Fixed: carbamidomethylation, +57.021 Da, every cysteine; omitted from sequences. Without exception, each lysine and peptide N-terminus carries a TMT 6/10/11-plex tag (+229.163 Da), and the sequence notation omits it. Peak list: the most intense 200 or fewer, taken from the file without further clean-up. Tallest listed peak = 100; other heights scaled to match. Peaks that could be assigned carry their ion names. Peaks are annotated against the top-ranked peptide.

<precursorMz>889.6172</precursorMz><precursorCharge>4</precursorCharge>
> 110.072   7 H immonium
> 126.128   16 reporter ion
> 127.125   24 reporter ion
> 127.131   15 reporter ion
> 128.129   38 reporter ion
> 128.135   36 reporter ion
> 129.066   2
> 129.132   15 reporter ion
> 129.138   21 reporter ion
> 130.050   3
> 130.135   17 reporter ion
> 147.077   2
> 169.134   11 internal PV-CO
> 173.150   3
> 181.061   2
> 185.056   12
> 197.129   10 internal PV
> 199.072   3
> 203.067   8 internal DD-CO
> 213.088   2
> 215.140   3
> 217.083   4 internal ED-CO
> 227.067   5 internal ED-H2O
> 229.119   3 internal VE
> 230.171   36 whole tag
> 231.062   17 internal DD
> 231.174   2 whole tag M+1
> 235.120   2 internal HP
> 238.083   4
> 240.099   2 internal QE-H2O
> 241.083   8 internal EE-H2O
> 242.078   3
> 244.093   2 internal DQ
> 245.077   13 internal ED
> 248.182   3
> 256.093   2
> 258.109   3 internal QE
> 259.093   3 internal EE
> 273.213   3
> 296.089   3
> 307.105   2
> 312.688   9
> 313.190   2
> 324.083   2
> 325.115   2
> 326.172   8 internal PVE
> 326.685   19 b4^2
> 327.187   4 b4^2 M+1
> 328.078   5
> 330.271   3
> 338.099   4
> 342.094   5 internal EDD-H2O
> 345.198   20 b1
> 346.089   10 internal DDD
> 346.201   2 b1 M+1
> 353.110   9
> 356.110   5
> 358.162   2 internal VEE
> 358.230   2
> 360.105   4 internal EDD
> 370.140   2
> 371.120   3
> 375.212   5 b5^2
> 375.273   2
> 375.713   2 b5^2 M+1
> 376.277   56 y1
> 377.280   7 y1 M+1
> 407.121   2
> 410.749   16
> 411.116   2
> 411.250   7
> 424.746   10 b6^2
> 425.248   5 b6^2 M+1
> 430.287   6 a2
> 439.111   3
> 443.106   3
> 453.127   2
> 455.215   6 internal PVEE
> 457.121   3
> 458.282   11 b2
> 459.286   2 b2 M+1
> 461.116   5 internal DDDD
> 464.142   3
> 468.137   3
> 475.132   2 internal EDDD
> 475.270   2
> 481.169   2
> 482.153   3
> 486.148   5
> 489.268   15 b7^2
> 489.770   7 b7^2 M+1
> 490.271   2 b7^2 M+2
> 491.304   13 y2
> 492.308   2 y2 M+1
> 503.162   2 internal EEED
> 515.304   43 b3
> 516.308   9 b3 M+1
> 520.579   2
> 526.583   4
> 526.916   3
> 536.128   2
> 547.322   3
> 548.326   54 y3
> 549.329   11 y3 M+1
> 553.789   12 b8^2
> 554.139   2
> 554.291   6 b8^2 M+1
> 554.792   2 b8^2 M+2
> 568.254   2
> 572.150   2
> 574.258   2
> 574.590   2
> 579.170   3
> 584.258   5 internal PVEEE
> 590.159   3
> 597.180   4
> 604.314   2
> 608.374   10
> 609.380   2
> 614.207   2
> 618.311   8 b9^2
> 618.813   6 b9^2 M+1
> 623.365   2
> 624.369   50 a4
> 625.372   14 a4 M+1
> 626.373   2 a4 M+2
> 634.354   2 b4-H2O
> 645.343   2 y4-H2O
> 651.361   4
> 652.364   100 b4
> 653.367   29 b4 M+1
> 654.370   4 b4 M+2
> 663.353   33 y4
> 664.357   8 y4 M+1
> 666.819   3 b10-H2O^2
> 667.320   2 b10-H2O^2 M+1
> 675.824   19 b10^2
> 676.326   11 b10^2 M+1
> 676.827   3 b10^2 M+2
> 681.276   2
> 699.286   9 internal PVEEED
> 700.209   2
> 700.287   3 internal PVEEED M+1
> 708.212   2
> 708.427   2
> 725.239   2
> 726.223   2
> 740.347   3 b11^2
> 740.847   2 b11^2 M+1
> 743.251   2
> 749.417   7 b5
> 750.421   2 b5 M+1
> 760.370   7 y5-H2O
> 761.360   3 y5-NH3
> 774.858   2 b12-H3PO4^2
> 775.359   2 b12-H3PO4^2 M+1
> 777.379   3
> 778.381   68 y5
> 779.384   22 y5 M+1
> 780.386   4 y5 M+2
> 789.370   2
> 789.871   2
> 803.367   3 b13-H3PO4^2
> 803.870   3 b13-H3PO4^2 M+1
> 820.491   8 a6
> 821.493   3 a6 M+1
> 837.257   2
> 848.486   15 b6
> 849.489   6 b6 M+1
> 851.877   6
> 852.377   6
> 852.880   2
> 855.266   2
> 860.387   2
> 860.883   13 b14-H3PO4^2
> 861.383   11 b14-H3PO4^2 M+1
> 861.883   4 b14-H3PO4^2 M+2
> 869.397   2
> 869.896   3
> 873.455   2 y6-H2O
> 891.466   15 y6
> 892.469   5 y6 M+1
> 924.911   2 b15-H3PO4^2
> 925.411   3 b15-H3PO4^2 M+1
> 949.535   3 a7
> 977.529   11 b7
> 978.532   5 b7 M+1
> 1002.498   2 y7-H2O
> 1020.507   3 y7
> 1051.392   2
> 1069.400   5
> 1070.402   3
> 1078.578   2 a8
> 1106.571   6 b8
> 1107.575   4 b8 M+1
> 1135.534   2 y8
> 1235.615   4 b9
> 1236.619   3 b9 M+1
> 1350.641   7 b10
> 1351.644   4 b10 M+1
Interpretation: DLGHPVEEEDES[Phospho]GDQEDDDDEIDDGDK 0.99
Chemical formula: C134[13C]8H214N33[15N]2O69P
Mass error: +3.9 ppm
Matched intensity: 83%
Protein's organism: Mus musculus
Measured neutral mass: 3554.440 Da
Residues whose order the peaks leave open: S12-D19

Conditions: Organism of origin: Mus musculus. Sample details: strain: C57BL/6J; material: pancreatic islets.